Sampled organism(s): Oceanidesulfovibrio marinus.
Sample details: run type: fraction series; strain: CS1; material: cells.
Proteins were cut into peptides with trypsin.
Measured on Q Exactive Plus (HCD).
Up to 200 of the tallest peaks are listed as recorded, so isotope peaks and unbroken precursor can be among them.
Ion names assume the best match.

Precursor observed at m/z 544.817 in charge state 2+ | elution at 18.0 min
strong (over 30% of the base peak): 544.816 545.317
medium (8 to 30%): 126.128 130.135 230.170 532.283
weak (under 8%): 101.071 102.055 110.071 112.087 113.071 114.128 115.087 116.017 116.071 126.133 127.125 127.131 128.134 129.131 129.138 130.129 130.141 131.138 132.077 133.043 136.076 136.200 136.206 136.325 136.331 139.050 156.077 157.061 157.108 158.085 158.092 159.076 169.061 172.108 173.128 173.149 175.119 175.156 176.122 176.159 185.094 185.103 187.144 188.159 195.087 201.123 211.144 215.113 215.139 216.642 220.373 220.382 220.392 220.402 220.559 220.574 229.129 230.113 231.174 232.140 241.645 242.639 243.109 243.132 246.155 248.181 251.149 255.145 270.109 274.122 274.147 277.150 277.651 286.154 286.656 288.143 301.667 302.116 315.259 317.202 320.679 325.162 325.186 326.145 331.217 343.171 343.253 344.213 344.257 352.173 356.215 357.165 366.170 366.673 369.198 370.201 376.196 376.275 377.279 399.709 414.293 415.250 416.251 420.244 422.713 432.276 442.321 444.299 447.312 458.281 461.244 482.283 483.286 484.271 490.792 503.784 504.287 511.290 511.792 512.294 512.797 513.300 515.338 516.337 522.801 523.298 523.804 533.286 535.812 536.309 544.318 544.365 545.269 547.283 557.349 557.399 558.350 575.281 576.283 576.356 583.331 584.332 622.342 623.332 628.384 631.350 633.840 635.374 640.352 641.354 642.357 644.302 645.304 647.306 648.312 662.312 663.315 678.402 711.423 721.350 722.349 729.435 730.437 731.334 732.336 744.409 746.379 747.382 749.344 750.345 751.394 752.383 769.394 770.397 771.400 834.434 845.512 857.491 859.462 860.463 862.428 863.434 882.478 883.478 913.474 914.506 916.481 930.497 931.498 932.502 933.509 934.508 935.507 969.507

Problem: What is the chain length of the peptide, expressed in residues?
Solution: Residues: 8.

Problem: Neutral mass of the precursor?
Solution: Take the m/z, subtract 1.00728, multiply what remains by 2, and you get 1087.619 Da.

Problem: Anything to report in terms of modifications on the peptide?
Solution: Yes. Modification(s): a TMT 6/10/11-plex tag on the N-terminus.

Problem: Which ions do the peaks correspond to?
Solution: 101.071: imm. Q, 112.087: imm. R-NH3, 126.128: reporter, 126.133: reporter, 127.125: reporter, 127.131: reporter, 128.134: reporter, 129.131: reporter, 129.138: reporter, 130.129: reporter, 130.135: reporter, 130.141: reporter, 131.138: reporter, 157.108: y1-H2O, 158.092: y1-NH3, 175.119: y1, 176.122: y1 13C, 215.113: y2-NH3, 230.170: tag ion, 231.174: tag ion 13C, 232.140: y2, 315.259: a1, 343.171: y3-NH3, 343.253: b1, 344.257: b1 13C, 442.321: b2, 461.244: y4, 532.283: y5, 533.286: y5 13C, 535.812: prec-H2O^2+, 536.309: prec-H2O^2+ 13C, 544.816: prec^2+, 545.317: prec^2+ 13C, 557.349: b3, 558.350: b3 13C, 628.384: b4, 647.306: y6, 648.312: y6 13C, 711.423: b5-H2O, 729.435: b5, 730.437: b5 13C, 746.379: y7, 747.382: y7 13C, 857.491: b6, 914.506: b7

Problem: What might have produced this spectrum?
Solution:
1) [TMT6plex]-LVDATQGR	0.99
Likely co-fragmented peptide: [TMT6plex]-NAC[Carbamidomethyl]SSIEGTLHGR/3 at m/z 544.28, with 369.198: y3, 415.250: b2, 482.283: y4, 575.281: b3, 583.331: y5, 640.352: y6, 662.312: b4, 749.344: b5, 769.394: y7, 862.428: b6, 882.478: y8, 969.507: y9